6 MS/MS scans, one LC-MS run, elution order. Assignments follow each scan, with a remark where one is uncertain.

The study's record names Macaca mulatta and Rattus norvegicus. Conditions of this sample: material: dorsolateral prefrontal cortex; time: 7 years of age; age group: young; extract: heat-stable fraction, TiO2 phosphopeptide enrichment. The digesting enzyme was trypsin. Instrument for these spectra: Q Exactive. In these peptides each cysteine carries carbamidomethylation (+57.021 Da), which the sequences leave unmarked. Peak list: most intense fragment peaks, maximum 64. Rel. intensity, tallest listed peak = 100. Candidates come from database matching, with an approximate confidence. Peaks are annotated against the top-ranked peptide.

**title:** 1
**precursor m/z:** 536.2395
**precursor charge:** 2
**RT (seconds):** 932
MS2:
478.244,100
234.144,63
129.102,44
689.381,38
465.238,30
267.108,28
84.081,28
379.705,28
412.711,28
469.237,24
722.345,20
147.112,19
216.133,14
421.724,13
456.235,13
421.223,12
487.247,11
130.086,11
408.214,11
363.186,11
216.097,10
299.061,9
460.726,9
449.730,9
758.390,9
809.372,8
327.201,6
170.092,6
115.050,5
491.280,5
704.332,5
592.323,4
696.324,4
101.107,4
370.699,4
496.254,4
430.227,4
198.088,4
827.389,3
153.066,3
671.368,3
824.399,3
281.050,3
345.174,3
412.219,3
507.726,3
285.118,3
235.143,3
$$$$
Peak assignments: y1 = 147.112, y2 = 234.144, y3 = 363.186, y4 = 491.280, y5 = 592.323, y6 = 689.381, y9^2 = 507.726, b2 = 115.050, b3 = 216.097, y1-H2O = 129.102, y1-NH3 = 130.086, y2-H2O = 216.133, y3-H2O = 345.174, y6-H2O = 671.368, y7-H3PO4^2 = 379.705, y8-H3PO4^2 = 430.227, b3-H2O = 198.088, b4-H3PO4 = 285.118, b9-H3PO4 = 827.389, p-H3PO4^2 = 487.247, internal-PTK = 327.201, imm(K-NH3) = 84.081, imm(K) = 101.107
Peptide matches:
* GGTS(ph)PTKESK, probability 99%

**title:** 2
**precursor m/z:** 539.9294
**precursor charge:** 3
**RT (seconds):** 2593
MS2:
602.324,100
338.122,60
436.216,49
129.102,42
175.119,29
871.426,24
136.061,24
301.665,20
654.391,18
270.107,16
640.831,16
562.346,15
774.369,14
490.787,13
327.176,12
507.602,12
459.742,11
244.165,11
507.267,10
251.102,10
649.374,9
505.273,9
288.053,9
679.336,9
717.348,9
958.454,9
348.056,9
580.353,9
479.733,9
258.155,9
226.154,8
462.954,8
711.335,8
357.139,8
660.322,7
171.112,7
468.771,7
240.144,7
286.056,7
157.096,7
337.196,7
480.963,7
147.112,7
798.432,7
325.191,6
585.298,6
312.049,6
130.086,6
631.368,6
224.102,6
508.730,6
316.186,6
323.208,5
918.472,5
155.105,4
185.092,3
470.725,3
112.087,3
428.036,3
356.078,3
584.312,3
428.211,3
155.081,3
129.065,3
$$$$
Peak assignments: y1 = 175.119, y6 = 660.322, y14^2 = 717.348, b2 = 185.092, b9 = 871.426, b10 = 958.454, a2 = 157.096, imm(R-NH3) = 112.087
Peptide matches:
* SPSVQIDSGSSVPSDR, probability 90%

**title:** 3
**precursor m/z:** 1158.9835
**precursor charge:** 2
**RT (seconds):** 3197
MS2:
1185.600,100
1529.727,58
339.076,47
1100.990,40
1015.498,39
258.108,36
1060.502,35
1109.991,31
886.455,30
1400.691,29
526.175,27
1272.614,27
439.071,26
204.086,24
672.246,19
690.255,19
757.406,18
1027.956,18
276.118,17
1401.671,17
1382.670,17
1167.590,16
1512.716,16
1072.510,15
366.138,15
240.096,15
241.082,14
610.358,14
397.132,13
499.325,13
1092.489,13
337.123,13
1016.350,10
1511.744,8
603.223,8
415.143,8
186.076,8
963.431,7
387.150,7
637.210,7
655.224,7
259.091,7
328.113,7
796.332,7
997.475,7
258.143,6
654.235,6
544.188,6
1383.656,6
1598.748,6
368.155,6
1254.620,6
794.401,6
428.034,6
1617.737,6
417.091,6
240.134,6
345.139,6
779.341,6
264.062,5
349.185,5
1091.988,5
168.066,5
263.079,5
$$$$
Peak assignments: y2 = 276.118, b4 = 499.325, b6 = 757.406, b7 = 886.455, b8 = 1015.498, b9 = 1072.510, b10 = 1185.600, b11 = 1272.614, b12 = 1400.691, b13 = 1529.727, y2-H2O = 258.108, y2-NH3 = 259.091, y3-H2O = 387.150, y5-H3PO4 = 603.223, y6-H3PO4 = 690.255, b5-H2O = 610.358, b8-H2O = 997.475, b10-H2O = 1167.590, b11-H2O = 1254.620, b12-H2O = 1382.670, b12-NH3 = 1383.656, b13-H2O = 1511.744, b13-NH3 = 1512.716, b14-H2O = 1598.748, p-H3PO4^2 = 1109.991, internal-EK-H2O = 240.134, internal-EK = 258.143, internal-SQE = 345.139
Peptide matches:
* KLEKEEEEGISQESS(ph)EEEQ, probability 80%
* KLEKEEEEGISQES(ph)SEEEQ, probability 20%
Localization is not certain.

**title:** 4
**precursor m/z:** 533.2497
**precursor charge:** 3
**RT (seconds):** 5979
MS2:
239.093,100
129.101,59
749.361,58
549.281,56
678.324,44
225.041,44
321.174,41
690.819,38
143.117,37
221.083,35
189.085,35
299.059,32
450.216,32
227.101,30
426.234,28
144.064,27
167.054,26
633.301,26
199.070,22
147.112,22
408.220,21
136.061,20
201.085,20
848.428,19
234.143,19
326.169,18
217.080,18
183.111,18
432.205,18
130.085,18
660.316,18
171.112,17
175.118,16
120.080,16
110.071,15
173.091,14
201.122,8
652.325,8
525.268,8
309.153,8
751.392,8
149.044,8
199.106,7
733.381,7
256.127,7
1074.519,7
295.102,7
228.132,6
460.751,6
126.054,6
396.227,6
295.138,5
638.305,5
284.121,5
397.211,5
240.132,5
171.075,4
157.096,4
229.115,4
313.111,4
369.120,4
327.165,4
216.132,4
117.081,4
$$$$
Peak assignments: y1 = 147.112, y2 = 234.143, y3 = 321.174, y4 = 450.216, y5 = 549.281, y6 = 678.324, y7 = 749.361, y8 = 848.428, y10 = 1074.519, b2 = 171.112, y1-H2O = 129.101, y1-NH3 = 130.085, y2-H2O = 216.132, y4-H2O = 432.205, y6-H2O = 660.316, b3-H2O = 240.132, b4-H3PO4 = 327.165, b5-H3PO4 = 426.234, b7-H3PO4 = 652.325, b8-H3PO4 = 751.392, a2 = 143.117, internal-VPE = 326.169
Peptide matches:
* GLSS(ph)VPEVAEVESSK, probability 55%
* GLS(ph)SVPEVAEVESSK, probability 45%
Localization is not certain.

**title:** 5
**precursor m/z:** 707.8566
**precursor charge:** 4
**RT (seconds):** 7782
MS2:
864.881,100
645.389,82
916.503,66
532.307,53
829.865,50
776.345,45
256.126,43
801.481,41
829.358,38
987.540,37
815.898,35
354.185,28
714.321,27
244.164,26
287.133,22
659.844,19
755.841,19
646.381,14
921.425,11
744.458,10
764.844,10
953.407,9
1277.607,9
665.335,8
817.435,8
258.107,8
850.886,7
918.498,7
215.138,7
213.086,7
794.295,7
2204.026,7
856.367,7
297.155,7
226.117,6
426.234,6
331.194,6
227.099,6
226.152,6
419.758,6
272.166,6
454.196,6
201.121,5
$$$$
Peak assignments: y5 = 532.307, y6 = 645.389, y7 = 744.458, y8 = 801.481, y9 = 916.503, y10 = 987.540, b6 = 776.345, b13^2 = 714.321, b14^2 = 764.844, b15^2 = 829.358, b16^2 = 864.881, b17^2 = 921.425, b3-H3PO4 = 354.185, b13-H3PO4^2 = 665.335, b14-H2O^2 = 755.841, b16-H3PO4^2 = 815.898, internal-LS = 201.121, internal-SQA = 287.133, b15^2+i = 829.865
Peptide matches:
* RQS(ph)PARPPGPSTDTEALADGVLSQAVK, probability 85%
* something unlisted, probability 15%

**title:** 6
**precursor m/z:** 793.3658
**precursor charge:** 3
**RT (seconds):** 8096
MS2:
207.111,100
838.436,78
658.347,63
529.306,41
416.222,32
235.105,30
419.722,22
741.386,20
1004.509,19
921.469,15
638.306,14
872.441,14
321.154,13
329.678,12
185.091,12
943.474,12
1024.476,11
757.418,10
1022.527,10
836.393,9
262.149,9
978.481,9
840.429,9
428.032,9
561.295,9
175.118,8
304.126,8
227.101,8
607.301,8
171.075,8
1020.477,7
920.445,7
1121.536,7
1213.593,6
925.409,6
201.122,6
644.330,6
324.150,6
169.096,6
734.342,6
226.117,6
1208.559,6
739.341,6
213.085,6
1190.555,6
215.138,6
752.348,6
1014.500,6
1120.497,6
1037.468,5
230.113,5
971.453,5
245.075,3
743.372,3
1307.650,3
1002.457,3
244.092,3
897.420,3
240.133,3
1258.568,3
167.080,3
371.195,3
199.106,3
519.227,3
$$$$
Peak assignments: y1 = 175.118, y2 = 262.149, y4 = 416.222, y5 = 529.306, y6 = 644.330, y7 = 741.386, y7^2 = 371.195, y8 = 838.436, y8^2 = 419.722, y10 = 1120.497, b2 = 235.105, b12 = 1258.568, y9-H3PO4 = 921.469, y10-H3PO4 = 1022.527, y11-H3PO4^2 = 561.295, b3-H2O = 304.126, a2 = 207.111, internal-PD-CO = 185.091, internal-VT = 201.122, internal-PD = 213.085, internal-TGA = 230.113, internal-GAD = 244.092
Peptide matches:
* SFSTGADLGHWVTT(ph)PPDIPGSR, probability 75%
* SFGSGTELGHWVT(ph)TPPDIPGSR, probability 20%
* SFSTGADLGHWVT(ph)TPPDIPGSR, probability 5%